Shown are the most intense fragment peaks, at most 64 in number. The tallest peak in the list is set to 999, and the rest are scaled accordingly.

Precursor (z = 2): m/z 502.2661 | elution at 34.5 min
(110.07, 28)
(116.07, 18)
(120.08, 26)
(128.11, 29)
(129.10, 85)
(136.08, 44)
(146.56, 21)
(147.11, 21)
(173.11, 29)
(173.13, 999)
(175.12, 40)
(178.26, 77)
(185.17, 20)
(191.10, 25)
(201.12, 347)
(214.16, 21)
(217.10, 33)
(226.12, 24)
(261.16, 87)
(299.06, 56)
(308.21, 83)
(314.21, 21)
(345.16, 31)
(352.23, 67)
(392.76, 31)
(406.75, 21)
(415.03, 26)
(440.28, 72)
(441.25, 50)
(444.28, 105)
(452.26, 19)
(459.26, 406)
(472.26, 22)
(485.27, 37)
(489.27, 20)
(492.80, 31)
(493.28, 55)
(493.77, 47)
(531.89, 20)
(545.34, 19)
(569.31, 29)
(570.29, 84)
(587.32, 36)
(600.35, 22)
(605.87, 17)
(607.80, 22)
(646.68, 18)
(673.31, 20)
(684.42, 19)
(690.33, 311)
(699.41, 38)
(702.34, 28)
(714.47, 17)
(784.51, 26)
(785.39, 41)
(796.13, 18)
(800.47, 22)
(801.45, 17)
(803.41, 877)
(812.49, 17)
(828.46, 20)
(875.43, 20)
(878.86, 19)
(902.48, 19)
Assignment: TVLCQPTGGK (prob. 99%)
PTMs: none | Molecular formula: C42H74N12O14S | Mass error: +0.8 ppm | Explained intensity: 70% | Bonds covered: 7 of 9 | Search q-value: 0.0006
Annotation: {"129.10": "y1-H2O", "147.11": "y1", "173.13": "a2", "201.12": "b2", "217.10": "int. LC", "226.12": "int. QP", "261.16": "y3", "314.21": "b3", "345.16": "int. LCQ", "441.25": "y5-H2O", "459.26": "y5", "569.31": "y6-H2O", "570.29": "y6-NH3", "587.32": "y6", "690.33": "y7", "785.39": "y8-H2O", "803.41": "y8", "902.48": "y9"}

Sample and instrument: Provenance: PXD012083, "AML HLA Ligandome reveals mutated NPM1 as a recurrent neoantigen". The sample originates from Homo sapiens. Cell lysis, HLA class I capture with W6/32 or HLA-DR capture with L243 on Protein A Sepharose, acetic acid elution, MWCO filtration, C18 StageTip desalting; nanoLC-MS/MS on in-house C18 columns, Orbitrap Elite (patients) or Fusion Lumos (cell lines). Recorded for this sample: clinical group: acute myeloid leukemia; extract: HLA-bound peptides (immunoprecipitation). Data were acquired on peptides that had not been treated with a protease. Ion dissociation was performed by HCD.